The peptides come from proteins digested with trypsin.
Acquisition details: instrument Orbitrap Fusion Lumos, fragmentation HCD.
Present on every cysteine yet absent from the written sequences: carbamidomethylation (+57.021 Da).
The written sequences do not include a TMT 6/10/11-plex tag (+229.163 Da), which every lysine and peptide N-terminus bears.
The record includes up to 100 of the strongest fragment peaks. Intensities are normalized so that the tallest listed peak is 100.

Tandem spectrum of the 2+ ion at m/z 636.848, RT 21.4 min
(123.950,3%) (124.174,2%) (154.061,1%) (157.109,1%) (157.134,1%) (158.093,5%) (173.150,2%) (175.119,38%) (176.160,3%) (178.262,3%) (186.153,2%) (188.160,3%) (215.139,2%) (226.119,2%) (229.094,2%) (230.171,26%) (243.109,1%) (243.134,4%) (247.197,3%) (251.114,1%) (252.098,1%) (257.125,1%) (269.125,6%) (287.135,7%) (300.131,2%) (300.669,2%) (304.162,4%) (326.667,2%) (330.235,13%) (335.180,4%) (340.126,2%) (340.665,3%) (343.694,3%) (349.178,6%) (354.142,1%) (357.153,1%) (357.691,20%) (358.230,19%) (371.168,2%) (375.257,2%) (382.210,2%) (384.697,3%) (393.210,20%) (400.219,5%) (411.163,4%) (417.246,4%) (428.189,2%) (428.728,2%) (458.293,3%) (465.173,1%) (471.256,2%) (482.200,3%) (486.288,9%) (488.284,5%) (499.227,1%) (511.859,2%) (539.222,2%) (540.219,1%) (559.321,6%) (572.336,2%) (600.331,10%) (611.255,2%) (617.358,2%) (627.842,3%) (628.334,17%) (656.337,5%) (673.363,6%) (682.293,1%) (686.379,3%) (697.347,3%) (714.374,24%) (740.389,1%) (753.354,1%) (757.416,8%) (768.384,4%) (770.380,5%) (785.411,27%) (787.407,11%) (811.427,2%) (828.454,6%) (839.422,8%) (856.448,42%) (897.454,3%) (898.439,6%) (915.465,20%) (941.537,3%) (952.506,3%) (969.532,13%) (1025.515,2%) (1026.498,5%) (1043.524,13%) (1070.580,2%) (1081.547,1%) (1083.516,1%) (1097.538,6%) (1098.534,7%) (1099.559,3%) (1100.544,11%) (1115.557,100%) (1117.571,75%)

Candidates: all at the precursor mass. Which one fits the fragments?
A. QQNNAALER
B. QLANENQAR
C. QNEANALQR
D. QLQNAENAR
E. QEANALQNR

Choose A, QQNNAALER. Ion types: b and y; matched: 15 for A, 3 for B, 3 for C, 3 for D and 3 for E.

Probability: 0.99
What each peak is: 157.109 y1-H2O | 158.093 y1-NH3 | 175.119 y1 | 215.139 int LE-CO | 229.094 int NN | 230.171 intact tag | 243.109 int QN | 243.134 int LE | 257.125 int NAA | 287.135 y2-NH3 | 300.131 int NNA | 304.162 y2 | 330.235 a1 | 357.153 int QNN | 358.230 b1 | 371.168 int NNAA | 400.219 y3-NH3 | 417.246 y3 | 428.189 int QNNA | 458.293 a2 | 471.256 y4-NH3 | 486.288 b2 | 488.284 y4 | 559.321 y5 | 572.336 a3 | 600.331 b3 | 627.842 parent-H2O++ | 628.334 parent-NH3++ | 656.337 y6-NH3 | 673.363 y6 | 686.379 a4 | 697.347 b4-NH3 | 714.374 b4 | 757.416 a5 | 768.384 b5-NH3 | 770.380 y7-NH3 | 785.411 b5 | 787.407 y7 | 828.454 a6 | 839.422 b6-NH3 | 856.448 b6 | 897.454 y8-H2O | 898.439 y8-NH3 | 915.465 y8 | 941.537 a7 | 952.506 b7-NH3 | 969.532 b7 | 1081.547 b8-NH3